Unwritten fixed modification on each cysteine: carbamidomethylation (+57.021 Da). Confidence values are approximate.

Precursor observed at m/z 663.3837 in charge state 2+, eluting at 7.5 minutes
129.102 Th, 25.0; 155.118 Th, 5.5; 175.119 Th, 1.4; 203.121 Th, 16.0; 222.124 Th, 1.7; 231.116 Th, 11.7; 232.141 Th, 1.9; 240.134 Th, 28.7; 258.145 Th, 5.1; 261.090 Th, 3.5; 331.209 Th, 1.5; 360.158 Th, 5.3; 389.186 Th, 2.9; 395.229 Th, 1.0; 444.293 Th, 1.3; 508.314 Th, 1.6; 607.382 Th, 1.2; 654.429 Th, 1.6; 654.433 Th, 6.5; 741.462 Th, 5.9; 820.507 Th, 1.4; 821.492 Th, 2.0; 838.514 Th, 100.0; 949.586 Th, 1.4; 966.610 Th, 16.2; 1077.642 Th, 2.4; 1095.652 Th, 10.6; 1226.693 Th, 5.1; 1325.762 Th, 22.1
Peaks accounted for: 175.119 y1+, 203.121 a2+, 231.116 b2+, 232.141 y2+, 240.134 internal-EK-H2O, 258.145 internal-EK, 261.090 internal-ME, 331.209 y3+, 360.158 b3+, 389.186 internal-MEK, 395.229 internal-PSPL, 444.293 y4+, 508.314 internal-PSPLL, 607.382 internal-PSPLLV, 654.429 y6+, 741.462 y7+, 820.507 y8-H2O+, 821.492 y8-NH3+, 838.514 y8+, 949.586 y9-NH3+, 966.610 y9+, 1077.642 y10-H2O+, 1095.652 y10+, 1226.693 y11+, 1325.762 precursor+
Candidate peptides:
1. VMEKPSPLLVGR (prob. 0.99)
Molecular formula: C59H104N16O16S
Theoretical neutral mass: 1324.7537 Da
Precursor error: -0.6 ppm
Intensity explained: 87%

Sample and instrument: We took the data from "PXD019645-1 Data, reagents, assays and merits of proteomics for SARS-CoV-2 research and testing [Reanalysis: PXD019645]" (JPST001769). For digestion, trypsin was used. Acquisition instrument: Orbitrap Fusion Lumos.